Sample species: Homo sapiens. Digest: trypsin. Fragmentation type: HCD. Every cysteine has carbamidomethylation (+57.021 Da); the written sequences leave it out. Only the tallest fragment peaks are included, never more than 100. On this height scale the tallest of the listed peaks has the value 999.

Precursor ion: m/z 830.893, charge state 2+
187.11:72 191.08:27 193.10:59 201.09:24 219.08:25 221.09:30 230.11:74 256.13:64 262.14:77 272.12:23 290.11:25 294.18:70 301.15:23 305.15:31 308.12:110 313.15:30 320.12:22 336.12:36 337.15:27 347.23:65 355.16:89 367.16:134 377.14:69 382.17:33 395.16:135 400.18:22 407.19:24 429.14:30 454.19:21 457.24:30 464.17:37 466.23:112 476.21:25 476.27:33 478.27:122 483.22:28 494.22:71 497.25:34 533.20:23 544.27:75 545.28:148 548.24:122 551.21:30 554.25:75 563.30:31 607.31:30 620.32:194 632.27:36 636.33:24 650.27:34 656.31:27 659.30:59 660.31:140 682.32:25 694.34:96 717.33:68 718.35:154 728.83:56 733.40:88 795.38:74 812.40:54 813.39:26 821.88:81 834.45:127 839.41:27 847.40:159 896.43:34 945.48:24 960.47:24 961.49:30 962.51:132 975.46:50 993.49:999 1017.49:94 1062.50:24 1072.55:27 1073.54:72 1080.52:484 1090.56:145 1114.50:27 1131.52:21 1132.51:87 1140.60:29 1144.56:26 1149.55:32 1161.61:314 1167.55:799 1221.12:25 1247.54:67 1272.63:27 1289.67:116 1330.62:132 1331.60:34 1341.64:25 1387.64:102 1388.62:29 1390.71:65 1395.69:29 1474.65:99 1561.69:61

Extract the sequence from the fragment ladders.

The precursor appears at m/z 830.893 with charge 2+; its neutral mass is 1659.771 Da.

y ions: C-terminus first, starting mass water plus a proton (19.018):
y ion 347.23: +328.21 = a gap, left open
y ion 478.27: +131.04 = M
y ion 607.31: +129.04 = E
y ion 694.34: +87.03 = S
y ion 795.38: +101.04 = T
y ion 896.43: +101.05 = T
y ion 993.49: +97.06 = P
y ion 1080.52: +87.03 = S
y ion 1167.55: +87.03 = S
y ion 1330.62: +163.07 = Y
y ion 1387.64: +57.02 = G
y ion 1474.65: +87.01 = S
y ion 1561.69: +87.04 = S
Step from the final y ion to the whole peptide (MH+): 99.09 = V

The b ladder begins at 1.007 (a proton) and is read from the N-terminus:
b2 187.11: +186.10 = a mass that would fit S + V
b ion 494.22: +307.11 = a mass that would fit C(+57.02) + F

The steps fix VSSGYSSPTTSEM[gap 328.21], where a mass stands for residues that they leave open.

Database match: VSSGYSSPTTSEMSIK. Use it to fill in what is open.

328.21: SIK, 328.211 by calculation
The peptide's calculated mass is 1659.766 Da.

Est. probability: 99%
Annotated peaks:
187.11 → b(2)
191.08 → int. MS-CO
193.10 → int. GY-CO
219.08 → int. MS
221.09 → int. GY
256.13 → b(3)-H2O
272.12 → int. SSP
290.11 → int. SGY-H2O
308.12 → int. SGY
313.15 → b(4)-H2O
347.23 → y(3)
395.16 → int. SSGY
476.21 → b(5)-H2O
478.27 → y(4)
494.22 → b(5)
497.25 → y(9)^2
607.31 → y(5)
650.27 → b(7)-H2O
694.34 → y(6)
728.83 → y(14)-H2O^2
795.38 → y(7)
821.88 → p-H2O^2
896.43 → y(8)
975.46 → y(9)-H2O
993.49 → y(9)
1062.50 → y(10)-H2O
1080.52 → y(10)
1149.55 → y(11)-H2O
1167.55 → y(11)
1330.62 → y(12)
1387.64 → y(13)
1474.65 → y(14)
1561.69 → y(15)